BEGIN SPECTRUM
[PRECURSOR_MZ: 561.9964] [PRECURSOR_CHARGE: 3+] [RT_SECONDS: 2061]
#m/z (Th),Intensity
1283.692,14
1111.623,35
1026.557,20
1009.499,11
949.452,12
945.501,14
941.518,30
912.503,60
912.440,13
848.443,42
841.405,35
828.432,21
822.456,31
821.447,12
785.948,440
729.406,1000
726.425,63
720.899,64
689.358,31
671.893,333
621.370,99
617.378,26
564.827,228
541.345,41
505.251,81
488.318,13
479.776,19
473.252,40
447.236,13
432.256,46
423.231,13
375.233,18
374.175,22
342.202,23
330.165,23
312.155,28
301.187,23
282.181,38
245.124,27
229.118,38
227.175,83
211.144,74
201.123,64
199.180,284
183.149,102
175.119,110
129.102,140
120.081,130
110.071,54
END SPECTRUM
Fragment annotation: 175.119 -> y1 +R | 432.256 -> y4 +AVS | 689.358 -> y6 +QE | 423.231 -> y7^2 +R | 479.776 -> y8^2 +L | 564.827 -> y10^2 +GL | 621.370 -> y11^2 +L | 671.893 -> y12^2 +T | 729.406 -> y13^2 +D | 785.948 -> y14^2 +L | 227.175 -> b2 +IL | 342.202 -> b3 +D | 245.124 -> y2-NH3 | 828.432 -> y7-NH3 | 941.518 -> y8-NH3 | 1111.623 -> y10-NH3 | 720.899 -> y13-NH3^2 | 199.180 -> a2 | 201.123 -> LD-CO internal | 229.118 -> LD internal | 312.155 -> LDT-H2O internal | 330.165 -> LDT internal
Likeliest peptide: ILDTLGLLRQEAVSR
Confidence in the match: 99%
PTMs: none | Calculated monoisotopic mass: 1682.9679 Da | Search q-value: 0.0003 | Protein's organism: Homo sapiens | Order taken from the database: G6-L7, Q10-E11, A12-S14

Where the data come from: Species: Homo sapiens. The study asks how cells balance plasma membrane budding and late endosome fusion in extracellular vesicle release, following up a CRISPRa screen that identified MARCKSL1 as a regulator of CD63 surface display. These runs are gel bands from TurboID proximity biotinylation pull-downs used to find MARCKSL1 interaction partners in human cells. enzyme=trypsin. Precursors were fragmented using HCD.